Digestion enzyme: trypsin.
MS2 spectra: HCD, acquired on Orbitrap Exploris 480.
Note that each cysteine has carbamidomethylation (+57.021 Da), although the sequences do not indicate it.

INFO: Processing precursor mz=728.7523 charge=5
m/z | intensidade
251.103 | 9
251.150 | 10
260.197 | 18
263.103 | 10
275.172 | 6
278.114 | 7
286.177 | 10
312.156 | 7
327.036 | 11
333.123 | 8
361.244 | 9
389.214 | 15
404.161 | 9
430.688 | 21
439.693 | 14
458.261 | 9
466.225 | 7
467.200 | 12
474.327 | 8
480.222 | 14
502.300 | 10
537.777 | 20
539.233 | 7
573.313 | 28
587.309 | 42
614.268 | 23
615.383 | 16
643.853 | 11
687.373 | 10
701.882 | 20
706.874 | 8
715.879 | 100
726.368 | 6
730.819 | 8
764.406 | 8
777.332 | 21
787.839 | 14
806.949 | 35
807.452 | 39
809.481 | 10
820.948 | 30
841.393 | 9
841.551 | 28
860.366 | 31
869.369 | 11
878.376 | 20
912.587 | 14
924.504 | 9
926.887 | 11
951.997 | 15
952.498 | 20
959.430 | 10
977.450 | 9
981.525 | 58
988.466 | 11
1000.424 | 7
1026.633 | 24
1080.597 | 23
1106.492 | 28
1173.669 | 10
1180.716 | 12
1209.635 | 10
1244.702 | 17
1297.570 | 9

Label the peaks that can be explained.
260.20 -> y2, 361.24 -> y3, 458.26 -> y4-H2O, 537.78 -> b9++, 587.31 -> b10++, 643.85 -> b11++, 687.37 -> b12++, 706.87 -> b13-H2O++, 715.88 -> b13++, 726.37 -> y6, 730.82 -> y12++, 764.41 -> b14++, 787.84 -> y13++, 820.95 -> b15++, 841.39 -> y7, 860.37 -> y14-H2O++, 869.37 -> y14++, 926.89 -> y15++, 952.00 -> b17++, 952.50 -> b17++ isotope, 988.47 -> y8, 1000.42 -> y16++, 1297.57 -> y11

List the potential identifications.
YARERNGLNVISGPIFDYNYDGHFDSYDTIK
Posterior probability: 99%